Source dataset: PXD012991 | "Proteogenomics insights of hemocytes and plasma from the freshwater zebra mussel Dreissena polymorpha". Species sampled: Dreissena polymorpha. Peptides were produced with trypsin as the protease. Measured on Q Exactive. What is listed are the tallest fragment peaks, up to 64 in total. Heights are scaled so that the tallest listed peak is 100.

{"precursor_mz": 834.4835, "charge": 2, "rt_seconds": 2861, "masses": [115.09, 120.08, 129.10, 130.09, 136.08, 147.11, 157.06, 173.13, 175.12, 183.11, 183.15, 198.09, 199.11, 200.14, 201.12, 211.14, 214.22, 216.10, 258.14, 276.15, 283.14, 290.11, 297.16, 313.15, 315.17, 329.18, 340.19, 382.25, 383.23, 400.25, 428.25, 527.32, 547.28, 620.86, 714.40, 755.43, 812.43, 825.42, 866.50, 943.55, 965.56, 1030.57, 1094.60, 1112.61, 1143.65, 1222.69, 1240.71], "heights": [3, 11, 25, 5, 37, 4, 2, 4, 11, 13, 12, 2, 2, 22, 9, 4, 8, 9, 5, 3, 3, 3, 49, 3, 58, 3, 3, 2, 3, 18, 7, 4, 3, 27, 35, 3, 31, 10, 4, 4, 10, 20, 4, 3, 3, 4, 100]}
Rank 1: VTNIPISTKPIEVEK
Reliability: 99%
Next best: none found
Mods: none | Molecular formula: C75H130N18O24 | Calculated monoisotopic mass: 1666.9505 Da | Matched intensity: 70% | Backbone bonds with an ion: 9 of 14 | Source protein: Transglutaminase-like domain-containing protein (DPMN_165243, A0A9D4EVQ6) | Protein's organism: Dreissena polymorpha | Neutral mass: 1666.952 Da
Annotated peaks: [(1240.71, "y11+"), (315.17, "b3+"), (297.16, "b3-H2O+"), (714.40, "y6+"), (620.86, "y11++"), (129.10, "y1-H2O+"), (1030.57, "y9+"), (400.25, "a4+"), (183.11, "b2-H2O+"), (183.15, "int. IP-CO"), (201.12, "b2+"), (216.10, "int. TN"), (428.25, "b4+"), (130.09, "y1-NH3+"), (258.14, "y2-H2O+"), (173.13, "a2+"), (147.11, "y1+"), (211.14, "int. IP"), (943.55, "y8+"), (1222.69, "y11-H2O+"), (276.15, "y2+"), (329.18, "int. TNI"), (1143.65, "y10+"), (340.19, "int. PIE"), (198.09, "int. TN-H2O")]